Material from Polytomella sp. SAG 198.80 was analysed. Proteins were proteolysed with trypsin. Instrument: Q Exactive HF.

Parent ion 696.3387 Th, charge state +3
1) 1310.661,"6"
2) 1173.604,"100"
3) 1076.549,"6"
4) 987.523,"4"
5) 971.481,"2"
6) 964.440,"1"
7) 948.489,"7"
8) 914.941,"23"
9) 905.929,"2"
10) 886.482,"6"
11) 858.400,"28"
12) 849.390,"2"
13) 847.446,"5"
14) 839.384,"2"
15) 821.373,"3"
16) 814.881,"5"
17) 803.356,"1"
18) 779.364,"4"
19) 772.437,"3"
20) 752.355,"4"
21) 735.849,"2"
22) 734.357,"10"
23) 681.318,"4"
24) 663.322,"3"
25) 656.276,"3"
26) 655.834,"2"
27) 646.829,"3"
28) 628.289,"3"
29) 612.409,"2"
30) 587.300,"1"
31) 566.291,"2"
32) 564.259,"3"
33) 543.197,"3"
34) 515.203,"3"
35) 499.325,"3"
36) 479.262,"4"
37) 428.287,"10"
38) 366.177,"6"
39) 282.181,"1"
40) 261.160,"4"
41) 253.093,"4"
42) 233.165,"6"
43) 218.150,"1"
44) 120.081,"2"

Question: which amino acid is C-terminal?
Lysine (K).

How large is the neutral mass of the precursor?
2085.994 Da. Working: subtract the proton mass 1.00728 from the m/z, then multiply by 3.

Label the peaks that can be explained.
218.150 y2+
253.093 b2+
282.181 int. LAP
366.177 b3+
428.287 y4+
479.262 b4+
499.325 y5+
566.291 b5+
612.409 y6+
681.318 b6+
752.355 b7+
772.437 y7+
821.373 b8-H2O+
839.384 b8+
886.482 y8+
987.523 y9+

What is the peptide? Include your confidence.
* DHIISN(+0.98)ASC(+57.02)TTNC(+57.02)LAPLAK (almost certain)

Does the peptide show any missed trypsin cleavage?
It has none.

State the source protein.
Glyceraldehyde-3-phosphate dehydrogenase (PPAR00522_LOCUS9514, A0A7S0V1G1, Polytomella parva), residues 172 to 190; number of other genes with the same peptide: 1.

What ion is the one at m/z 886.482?
The peak at m/z 886.482 is y8+: the last 8 residues (NCLAPLAK), charge 1+.

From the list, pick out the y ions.
y2, y4, y5, y6, y7, y8 and y9.